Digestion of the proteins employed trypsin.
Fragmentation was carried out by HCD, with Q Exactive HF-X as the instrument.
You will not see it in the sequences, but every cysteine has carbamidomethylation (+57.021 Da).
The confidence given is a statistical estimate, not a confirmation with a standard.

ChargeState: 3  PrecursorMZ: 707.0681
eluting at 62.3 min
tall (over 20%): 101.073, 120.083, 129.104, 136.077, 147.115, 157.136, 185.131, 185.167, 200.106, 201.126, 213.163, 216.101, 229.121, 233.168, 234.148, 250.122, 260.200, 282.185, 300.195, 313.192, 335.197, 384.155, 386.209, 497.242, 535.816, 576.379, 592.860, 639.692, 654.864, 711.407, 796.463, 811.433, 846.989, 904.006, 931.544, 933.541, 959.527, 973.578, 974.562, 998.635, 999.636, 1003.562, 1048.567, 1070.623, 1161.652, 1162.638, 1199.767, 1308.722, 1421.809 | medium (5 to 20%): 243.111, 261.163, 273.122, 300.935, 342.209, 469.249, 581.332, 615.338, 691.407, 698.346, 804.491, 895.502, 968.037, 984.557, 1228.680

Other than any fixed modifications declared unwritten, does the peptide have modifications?
No, there is none to report.

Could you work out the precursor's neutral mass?
Taking the proton mass 1.00728 off the m/z and then multiplying by 3 gives 2118.182 Da.

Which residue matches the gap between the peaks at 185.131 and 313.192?
The residue matching the gap of 128.061 is glutamine (Q), residue mass 128.059.

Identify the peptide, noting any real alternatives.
{"LAQNTGIIFIDEIDKITSK": "99%"}

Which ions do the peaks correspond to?
229.121 is ID internal; 157.136 is a2; 185.131 is b2; 120.083 is imm. F; 129.104 is y1-18; 101.073 is imm. Q; 1048.567 is y9; 711.407 is y12^2+; 1308.722 is y11; 201.126 is ID-28 internal; 959.527 is y17-17^2+; 654.864 is y11^2+; 796.463 is y14^2+; 904.006 is y16^2+; 1161.652 is y10; 233.168 is IF-28 internal; 335.197 is y3; 200.106 is AQ internal; 846.989 is y15^2+; 1421.809 is y12; 147.115 is y1; 234.148 is y2; 576.379 is y5; 313.192 is b3; 1003.562 is y18^2+; 933.541 is y8; 386.209 is NTGI internal; 216.101 is NT internal; 273.122 is NTG internal; 581.332 is y10^2+; 243.111 is QN internal; 691.407 is y6; 895.502 is y16-17^2+; 968.037 is y17^2+; 804.491 is y7; 261.163 is IF internal